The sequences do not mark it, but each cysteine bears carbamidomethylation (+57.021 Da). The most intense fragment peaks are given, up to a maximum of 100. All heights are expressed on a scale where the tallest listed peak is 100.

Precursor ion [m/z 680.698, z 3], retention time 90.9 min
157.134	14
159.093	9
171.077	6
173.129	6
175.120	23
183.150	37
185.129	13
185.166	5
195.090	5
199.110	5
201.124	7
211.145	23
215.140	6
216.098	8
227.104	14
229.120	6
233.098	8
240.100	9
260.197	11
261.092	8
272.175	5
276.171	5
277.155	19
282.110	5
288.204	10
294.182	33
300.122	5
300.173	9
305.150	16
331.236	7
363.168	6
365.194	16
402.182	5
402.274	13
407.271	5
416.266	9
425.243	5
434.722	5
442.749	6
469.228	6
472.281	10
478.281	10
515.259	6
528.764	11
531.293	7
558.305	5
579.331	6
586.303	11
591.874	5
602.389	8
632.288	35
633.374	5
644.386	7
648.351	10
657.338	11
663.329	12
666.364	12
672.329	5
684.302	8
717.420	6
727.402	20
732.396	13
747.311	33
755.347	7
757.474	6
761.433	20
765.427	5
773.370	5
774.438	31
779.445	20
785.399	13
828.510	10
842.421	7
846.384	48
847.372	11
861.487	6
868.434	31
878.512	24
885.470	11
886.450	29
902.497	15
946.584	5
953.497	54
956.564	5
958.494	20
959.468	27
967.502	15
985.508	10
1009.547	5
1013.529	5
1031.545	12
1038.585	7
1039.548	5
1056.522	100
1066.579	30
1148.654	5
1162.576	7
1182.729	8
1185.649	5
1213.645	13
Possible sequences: {"LNHITSLVMEQGDSIAALK": "firm, 99%"}
Elemental formula: C88H150N24O29S; Backbone bonds with an ion: 14 of 18; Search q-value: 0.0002; Protein: N-acetylneuraminate lyase (A0A8R2R6R7); Location: 248-266; Observed mass: 2039.072 Da
Ion assignments:
y(8)+ 774.438
b(8)+ 878.512
b(7)+ 779.445
b(7)-H2O+ 761.433
b(3)+ 365.194
y(9)+ 902.497
y(4)+ 402.274
y(10)+ 1031.545
b(6)+ 666.364
y(9)-NH3+ 885.470
y(2)+ 260.197
b(6)-H2O+ 648.351
b(4)+ 478.281
y(6)+ 602.389
y(3)+ 331.236
y(11)+ 1162.576
b(8)-NH3+ 861.487
y(7)+ 717.420
b(5)+ 579.331
y(9)-H2O++ 442.749
b(9)+ 1009.547
y(10)-H2O+ 1013.529
Another precursor seems to contribute: LATYHAQTVPLVDYYMR (3+, m/z 681.01): y(1)+ 175.120, b(2)+ 185.129, y(3)+ 469.228, b(5)+ 586.303, y(4)+ 632.288, b(6)+ 657.338, y(5)+ 747.311, b(7)+ 785.399, y(6)+ 846.384, b(8)+ 886.450, y(7)+ 959.468, b(9)+ 985.508, y(8)+ 1056.522

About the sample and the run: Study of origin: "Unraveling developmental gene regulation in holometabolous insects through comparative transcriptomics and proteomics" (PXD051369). Taxonomy: Bombyx mori. Experimental condition: material: whole animal; time: pupa, day 3 post-pupation; stage: pupa. The protease here was trypsin. MS2 spectra: HCD, acquired on Orbitrap Exploris 480.